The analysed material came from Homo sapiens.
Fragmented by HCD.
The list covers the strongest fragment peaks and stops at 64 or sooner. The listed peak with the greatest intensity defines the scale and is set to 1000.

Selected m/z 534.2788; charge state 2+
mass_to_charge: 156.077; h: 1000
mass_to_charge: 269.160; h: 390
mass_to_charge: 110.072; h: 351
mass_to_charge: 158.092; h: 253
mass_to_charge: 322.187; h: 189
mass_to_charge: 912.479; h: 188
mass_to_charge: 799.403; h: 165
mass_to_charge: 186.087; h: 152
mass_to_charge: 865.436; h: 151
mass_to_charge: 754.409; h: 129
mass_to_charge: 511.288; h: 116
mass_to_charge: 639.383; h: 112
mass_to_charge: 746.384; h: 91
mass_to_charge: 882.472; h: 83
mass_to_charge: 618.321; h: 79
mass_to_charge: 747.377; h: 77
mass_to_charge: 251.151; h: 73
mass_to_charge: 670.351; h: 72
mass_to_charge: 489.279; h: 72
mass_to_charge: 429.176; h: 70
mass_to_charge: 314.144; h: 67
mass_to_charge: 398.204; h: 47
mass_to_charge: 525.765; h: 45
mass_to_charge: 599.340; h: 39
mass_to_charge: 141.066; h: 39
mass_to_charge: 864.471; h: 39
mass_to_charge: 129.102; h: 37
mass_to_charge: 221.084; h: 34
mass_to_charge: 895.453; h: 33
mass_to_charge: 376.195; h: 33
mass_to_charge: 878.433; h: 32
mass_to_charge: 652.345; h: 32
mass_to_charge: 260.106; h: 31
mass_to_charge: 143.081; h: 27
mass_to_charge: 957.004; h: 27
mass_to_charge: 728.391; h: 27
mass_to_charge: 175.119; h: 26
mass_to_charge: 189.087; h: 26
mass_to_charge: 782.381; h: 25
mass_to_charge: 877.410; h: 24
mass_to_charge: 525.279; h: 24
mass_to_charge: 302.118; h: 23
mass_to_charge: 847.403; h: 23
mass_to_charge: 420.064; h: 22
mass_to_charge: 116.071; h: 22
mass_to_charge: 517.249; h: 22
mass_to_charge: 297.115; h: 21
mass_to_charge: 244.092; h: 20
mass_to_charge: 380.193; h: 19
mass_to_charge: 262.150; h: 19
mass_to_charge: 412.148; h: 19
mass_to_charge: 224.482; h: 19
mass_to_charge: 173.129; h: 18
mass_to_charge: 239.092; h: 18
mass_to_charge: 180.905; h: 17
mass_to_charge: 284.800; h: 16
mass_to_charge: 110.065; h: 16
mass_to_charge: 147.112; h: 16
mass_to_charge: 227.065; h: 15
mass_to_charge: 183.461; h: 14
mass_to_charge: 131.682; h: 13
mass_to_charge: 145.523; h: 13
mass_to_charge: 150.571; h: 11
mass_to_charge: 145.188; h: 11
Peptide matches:
1) NAQDKLELH, probability 0.50
2) NAQDKIELH, probability 0.50
Leucine and isoleucine cannot be told apart here.
Precursor neutral mass: 1066.543 Da
Fragment ions, assuming the first: 110.072 (immonium H), 156.077 (y1), 158.092 (a2), 186.087 (b2), 244.092 (internal QD), 251.151 (y2-18), 269.160 (y2), 314.144 (b3), 380.193 (y3-18), 398.204 (y3), 412.148 (b4-17), 429.176 (b4), 511.288 (y4), 525.765 (p-17^2), 639.383 (y5), 652.345 (b6-18), 670.351 (b6), 754.409 (y6), 865.436 (y7-17), 882.472 (y7), 895.453 (b8-17), 912.479 (b8)